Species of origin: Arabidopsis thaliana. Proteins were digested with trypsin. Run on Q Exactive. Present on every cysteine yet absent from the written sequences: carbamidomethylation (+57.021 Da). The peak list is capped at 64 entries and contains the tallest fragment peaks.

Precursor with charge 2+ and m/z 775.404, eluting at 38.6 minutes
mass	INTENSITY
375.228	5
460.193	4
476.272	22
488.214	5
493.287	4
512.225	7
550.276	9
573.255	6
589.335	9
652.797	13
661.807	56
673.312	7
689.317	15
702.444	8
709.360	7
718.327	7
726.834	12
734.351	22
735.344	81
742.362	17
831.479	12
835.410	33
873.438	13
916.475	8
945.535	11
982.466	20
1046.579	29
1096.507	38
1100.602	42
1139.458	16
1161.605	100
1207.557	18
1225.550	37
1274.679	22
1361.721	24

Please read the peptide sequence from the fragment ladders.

From precursor m/z 775.404 and charge 2+, the neutral mass comes to 1548.793 Da.

y series, C-terminal end first, starting from the mass of water plus a proton (19.018):
y? 375.228: +356.210 = a gap, not read here
y? 476.272: +101.044 = T
y? 702.444: +226.172 = a mass that would fit L/I + L/I
y? 831.479: +129.035 = E
y? 945.535: +114.056 = N
y? 1046.579: +101.044 = T
y? 1161.605: +115.026 = D
y? 1274.679: +113.074 = L/I
y? 1361.721: +87.042 = S
Remaining mass between the last y ion and MH+: 188.08 = a gap, perhaps G + M, or S + T

Result: [188.08]SLDTNE[226.172]T[356.210], incomplete where a mass is shown. Each L may be isoleucine.

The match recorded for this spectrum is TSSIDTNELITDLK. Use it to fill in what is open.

188.08: TS, 188.080 by calculation
226.172: LI, 226.168 by calculation
356.210: DLK, 356.206 by calculation
The whole peptide comes to 1548.788 Da, against 1548.793 measured.

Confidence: 99%
Identified fragments:
* 375.228 = y_3
* 476.272 = y_4
* 702.444 = y_6
* 831.479 = y_7
* 945.535 = y_8
* 1046.579 = y_9
* 1161.605 = y_10
* 1274.679 = y_11
* 1361.721 = y_12